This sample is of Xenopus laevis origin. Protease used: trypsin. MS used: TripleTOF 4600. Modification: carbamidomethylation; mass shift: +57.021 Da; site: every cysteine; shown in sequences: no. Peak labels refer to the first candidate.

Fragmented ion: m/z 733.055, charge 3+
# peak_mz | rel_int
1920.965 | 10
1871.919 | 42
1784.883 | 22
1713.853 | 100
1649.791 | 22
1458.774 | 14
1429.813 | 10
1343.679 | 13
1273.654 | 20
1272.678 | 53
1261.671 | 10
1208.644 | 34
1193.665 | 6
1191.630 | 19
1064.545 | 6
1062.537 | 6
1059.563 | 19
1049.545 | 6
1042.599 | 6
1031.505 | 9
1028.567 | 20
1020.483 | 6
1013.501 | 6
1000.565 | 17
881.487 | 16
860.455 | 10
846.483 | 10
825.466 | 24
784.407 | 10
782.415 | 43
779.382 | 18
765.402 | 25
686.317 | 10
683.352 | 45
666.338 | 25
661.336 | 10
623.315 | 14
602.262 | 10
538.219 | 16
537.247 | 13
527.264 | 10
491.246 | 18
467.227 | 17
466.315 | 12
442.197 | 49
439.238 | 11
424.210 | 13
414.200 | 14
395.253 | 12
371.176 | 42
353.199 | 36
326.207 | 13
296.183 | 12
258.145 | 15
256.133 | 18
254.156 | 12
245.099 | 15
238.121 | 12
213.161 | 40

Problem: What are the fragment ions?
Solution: y4 = 527.264, y6 +GV = 683.352, y7 +V = 782.415, y8 +V = 881.487, y9 +F = 1028.567, y12 +APM(+15.99) = 1343.679, y16 = 1713.853, y17 +A = 1784.883, y18 +S = 1871.919, y20(2+) +II = 1049.545, b2 +VI = 213.161, y2-H2O = 258.145, y6-NH3 = 666.338, y7-NH3 = 765.402, b5-H2O = 466.315, int SAP-H2O = 238.121, int SAP = 256.133, int PSADA = 442.197

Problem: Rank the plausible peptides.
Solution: VIISAPSADAPM(+15.99)FVVGVNHEK (prob. 99%)